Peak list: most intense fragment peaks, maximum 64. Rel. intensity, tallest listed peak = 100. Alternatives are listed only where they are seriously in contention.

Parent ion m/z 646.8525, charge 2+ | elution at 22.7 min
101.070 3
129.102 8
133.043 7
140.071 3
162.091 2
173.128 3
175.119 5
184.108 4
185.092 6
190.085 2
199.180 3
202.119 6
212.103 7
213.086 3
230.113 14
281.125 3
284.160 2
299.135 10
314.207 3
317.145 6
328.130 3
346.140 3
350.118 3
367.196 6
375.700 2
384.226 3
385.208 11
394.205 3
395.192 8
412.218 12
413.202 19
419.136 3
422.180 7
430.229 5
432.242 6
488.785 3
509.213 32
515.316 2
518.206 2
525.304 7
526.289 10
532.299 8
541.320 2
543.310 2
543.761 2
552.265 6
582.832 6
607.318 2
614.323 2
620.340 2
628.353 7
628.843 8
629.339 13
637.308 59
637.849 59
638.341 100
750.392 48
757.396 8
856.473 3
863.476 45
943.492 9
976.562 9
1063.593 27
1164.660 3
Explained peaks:
a1	101.070
immonium C(cam)	133.043
y1	175.119
a2	202.119
b2-H2O	212.103
b2-NH3	213.086
b2	230.113
b3-H2O	299.135
internal-SIL	314.207
b3	317.145
y6++	375.700
b4-H2O	412.218
b4-NH3	413.202
y3	422.180
b4	430.229
y7++	432.242
y8++	488.785
y4	509.213
a5	515.316
b5-H2O	525.304
b5-NH3	526.289
y9++	532.299
b5	543.310
y5	637.308
p-H2O++	637.849
p-NH3++	638.341
y6	750.392
y7	863.476
y8	976.562
y9	1063.593
Ranked matches:
#1 QTSILIKSSC[Carbamidomethyl]R (prob. 0.99)
PTMs: carbamidomethylation on C10
Precursor mass error: -1.1 ppm
Explained intensity: 77%
Backbone bonds with an ion: 8 of 10
Order not shown by the fragments: Q1-T2, S9-C10

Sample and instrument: Conditions of this sample: run type: standard. Fragmentation method: HCD. The sample consists of synthetic peptides.